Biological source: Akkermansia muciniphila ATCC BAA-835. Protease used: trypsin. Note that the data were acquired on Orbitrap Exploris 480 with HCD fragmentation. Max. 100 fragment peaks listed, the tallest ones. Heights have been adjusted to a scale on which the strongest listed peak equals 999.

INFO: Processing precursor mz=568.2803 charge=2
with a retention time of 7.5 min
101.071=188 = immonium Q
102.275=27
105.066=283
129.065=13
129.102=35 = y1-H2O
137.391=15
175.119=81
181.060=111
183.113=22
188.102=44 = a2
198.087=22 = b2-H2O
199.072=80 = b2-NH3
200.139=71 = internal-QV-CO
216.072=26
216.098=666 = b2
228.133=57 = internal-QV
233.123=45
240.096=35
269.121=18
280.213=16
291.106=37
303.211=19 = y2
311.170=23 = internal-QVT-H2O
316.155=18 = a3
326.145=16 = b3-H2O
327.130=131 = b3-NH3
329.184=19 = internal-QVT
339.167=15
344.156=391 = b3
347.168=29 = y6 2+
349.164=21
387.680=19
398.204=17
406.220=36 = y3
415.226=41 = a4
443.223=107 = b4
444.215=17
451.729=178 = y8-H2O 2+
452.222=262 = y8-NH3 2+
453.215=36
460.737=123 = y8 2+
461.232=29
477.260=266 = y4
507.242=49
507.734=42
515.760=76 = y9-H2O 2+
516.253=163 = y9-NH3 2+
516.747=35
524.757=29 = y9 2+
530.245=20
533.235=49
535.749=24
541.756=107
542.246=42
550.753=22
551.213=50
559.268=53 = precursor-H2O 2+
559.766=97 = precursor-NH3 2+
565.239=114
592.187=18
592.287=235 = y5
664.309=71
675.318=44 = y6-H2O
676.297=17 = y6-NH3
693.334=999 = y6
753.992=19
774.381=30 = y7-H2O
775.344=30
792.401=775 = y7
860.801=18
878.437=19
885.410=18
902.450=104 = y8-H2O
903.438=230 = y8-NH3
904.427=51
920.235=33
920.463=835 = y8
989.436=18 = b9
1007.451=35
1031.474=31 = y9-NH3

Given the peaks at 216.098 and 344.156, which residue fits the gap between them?
gap=128.058; residue=glutamine (Q); residue mass=128.059

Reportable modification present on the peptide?
No, there is none to report.

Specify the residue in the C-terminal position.
Lysine (K).

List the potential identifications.
  SQQVTDACRK - 0.99

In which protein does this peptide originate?
Fumarate hydratase class I (Amuc_2144, B2UPS4), residues 466 to 475.

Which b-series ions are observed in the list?
b2, b3, b4 and b9.

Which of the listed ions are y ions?
y2, y3, y4, y5, y6, y7, y8 and y9.

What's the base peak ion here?
m/z 693.334: y6, the last 6 residues (TDACRK), charge 1+.